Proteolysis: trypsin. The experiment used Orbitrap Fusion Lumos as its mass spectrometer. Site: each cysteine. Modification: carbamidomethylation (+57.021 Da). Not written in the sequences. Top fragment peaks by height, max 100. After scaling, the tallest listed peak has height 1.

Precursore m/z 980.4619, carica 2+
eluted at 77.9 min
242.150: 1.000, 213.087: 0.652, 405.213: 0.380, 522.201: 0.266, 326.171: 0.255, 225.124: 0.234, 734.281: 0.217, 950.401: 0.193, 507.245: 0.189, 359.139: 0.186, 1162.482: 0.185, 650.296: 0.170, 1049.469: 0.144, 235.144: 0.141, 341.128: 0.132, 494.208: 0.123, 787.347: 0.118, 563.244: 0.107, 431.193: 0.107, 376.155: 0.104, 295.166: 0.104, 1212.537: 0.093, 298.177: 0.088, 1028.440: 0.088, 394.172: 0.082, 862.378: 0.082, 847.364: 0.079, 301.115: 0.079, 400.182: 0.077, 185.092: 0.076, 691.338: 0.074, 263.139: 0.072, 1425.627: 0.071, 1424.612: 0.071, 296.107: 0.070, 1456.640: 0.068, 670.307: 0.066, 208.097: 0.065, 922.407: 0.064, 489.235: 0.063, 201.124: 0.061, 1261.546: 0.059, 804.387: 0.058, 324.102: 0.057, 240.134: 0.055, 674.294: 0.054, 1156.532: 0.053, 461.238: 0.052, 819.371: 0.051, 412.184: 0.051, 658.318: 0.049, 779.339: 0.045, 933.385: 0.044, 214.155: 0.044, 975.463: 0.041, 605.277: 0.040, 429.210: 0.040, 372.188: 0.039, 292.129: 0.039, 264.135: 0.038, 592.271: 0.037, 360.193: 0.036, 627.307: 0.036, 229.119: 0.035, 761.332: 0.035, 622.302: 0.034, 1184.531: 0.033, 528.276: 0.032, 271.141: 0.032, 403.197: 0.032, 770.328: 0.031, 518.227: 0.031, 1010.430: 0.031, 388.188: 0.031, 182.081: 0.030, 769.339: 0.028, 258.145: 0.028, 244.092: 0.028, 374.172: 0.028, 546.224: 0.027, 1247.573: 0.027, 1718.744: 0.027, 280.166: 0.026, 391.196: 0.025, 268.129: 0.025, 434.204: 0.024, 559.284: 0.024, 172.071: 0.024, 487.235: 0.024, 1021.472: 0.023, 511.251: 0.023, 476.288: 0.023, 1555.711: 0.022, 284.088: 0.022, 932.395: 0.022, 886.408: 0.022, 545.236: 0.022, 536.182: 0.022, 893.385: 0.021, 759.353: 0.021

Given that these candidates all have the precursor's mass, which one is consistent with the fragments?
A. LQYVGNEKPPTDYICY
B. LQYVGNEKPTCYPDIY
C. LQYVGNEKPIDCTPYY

LQYVGNEKPTCYPDIY (B).

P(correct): 99%
Annotated peaks: 182.081 -> y_1+, 214.155 -> a_2+, 225.124 -> b_2-NH3+, 242.150 -> b_2+, 271.141 -> VGN internal, 295.166 -> y_2+, 301.115 -> GNE internal, 326.171 -> PDI internal, 341.128 -> PTC-H2O internal, 359.139 -> PTC internal, 372.188 -> NEK internal, 388.188 -> b_3-NH3+, 391.196 -> QYV internal, 400.182 -> VGNE internal, 405.213 -> b_3+, 429.210 -> GNEK internal, 434.204 -> YVGN internal, 487.235 -> KPTC internal, 489.235 -> y_4-H2O+, 507.245 -> y_4+, 522.201 -> PTCY internal, 536.182 -> CYPD internal, 658.318 -> b_6-NH3+, 670.307 -> y_5+, 734.281 -> PTCYPD internal, 804.387 -> b_7+, 1010.430 -> y_8-H2O+, 1028.440 -> y_8+, 1156.532 -> y_9+, 1456.640 -> y_12+, 1555.711 -> y_13+